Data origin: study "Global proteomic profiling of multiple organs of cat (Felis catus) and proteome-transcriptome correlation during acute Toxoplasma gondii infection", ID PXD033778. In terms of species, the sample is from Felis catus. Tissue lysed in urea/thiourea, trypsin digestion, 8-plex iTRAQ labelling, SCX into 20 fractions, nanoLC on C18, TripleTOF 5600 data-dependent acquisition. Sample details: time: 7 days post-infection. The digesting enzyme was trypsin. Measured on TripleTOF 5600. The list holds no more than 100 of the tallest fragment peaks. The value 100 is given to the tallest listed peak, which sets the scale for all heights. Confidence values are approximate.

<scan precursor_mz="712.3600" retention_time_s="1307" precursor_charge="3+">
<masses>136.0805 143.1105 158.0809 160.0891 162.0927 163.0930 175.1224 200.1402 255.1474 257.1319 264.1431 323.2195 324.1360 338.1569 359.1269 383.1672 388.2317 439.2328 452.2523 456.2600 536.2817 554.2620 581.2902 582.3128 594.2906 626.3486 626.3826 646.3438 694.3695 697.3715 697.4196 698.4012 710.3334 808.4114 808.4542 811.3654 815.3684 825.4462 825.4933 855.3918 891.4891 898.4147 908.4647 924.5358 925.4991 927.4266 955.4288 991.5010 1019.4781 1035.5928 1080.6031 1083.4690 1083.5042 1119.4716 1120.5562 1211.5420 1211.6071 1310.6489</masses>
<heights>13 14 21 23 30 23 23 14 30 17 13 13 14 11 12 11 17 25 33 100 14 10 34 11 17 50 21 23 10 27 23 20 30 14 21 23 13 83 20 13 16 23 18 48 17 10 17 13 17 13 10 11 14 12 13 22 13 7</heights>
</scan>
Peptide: (itraq8)-M(ox)EETSGQQVQAGIPSPR
Estimated probability: 99%
Modifications: an iTRAQ 8-plex tag on the N-terminus and oxidation on M1
Formula: C81[13C]7H147N26[15N]O32S
Theoretical neutral mass: 2134.0631 Da
Intensity explained: 42%
Cleavages seen: 11 of 16
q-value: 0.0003
From protein: Ribosome biogenesis protein BOP1 (BOP1, A0ABI7VTJ6)
Organism: Felis catus
Measured neutral mass: 2134.058 Da
Marked peaks: {"y4": 456.2600, "y8": 825.4462, "y9": 924.5358, "b2": 581.2902, "b1": 452.2523, "y2-NH3": 255.1474, "b3": 710.3334, "y4-NH3": 439.2328, "y1": 175.1224, "b4": 811.3654, "b5": 898.4147, "b8": 1211.5420, "b6": 955.4288, "b7": 1083.5042, "y11-NH3++": 582.3128}